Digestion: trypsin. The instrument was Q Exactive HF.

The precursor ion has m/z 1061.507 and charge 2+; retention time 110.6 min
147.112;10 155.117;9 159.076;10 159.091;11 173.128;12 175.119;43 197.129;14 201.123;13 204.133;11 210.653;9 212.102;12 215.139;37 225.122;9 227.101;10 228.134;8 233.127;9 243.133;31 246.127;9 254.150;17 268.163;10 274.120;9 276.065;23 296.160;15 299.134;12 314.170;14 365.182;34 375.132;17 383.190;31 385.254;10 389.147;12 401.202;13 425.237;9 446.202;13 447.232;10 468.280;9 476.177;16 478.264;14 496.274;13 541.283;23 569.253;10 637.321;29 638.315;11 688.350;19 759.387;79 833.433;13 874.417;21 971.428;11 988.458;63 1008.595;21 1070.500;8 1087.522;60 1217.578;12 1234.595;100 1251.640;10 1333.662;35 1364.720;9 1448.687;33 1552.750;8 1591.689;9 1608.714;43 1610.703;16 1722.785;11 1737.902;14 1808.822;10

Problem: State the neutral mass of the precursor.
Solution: A neutral mass of 2120.999 Da follows from (m/z − 1.00728) × 2.

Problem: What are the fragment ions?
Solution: {"y1 +R": 175.119, "y5": 541.283, "y6 +F": 688.350, "y7 +A": 759.387, "y8 +D": 874.417, "y9 +N": 988.458, "y10 +V": 1087.522, "y11 +F": 1234.595, "y12 +V": 1333.662, "y13 +D": 1448.687, "y14 +C(cam)": 1608.714, "y16 +SL": 1808.822, "b2 +EL": 243.133, "b3 +A": 314.170, "b4 +S": 401.202, "y9-NH3": 971.428, "y10-NH3": 1070.500, "y11-NH3": 1217.578, "y14-NH3": 1591.689, "b2-H2O": 225.122, "b3-H2O": 296.160, "b4-H2O": 383.190, "b5-H2O": 496.274, "a2": 215.139, "AS internal": 159.076, "SL-CO internal": 173.128, "SL internal": 201.123, "LC(cam)-CO internal": 246.127, "LC(cam) internal": 274.120, "C(cam)D internal": 276.065, "C(cam)DV internal": 375.132, "LC(cam)D internal": 389.147, "SLC(cam)D internal": 476.177}

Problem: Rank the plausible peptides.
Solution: ELASLC(cam)DVFVNDAFGTAHR
Certainty: almost certain
Close rivals: none close

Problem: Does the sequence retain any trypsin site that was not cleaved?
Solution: Missed sites: 0.

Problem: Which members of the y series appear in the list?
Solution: y1, y5, y6, y7, y8, y9, y10, y11, y12, y13, y14 and y16.

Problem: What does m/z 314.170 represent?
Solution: m/z 314.170 = b3; the first 3 residues (ELA), charge 1+.

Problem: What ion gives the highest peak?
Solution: That's y11 at m/z 1234.595, in other words the last 11 residues (FVNDAFGTAHR), charge 1+.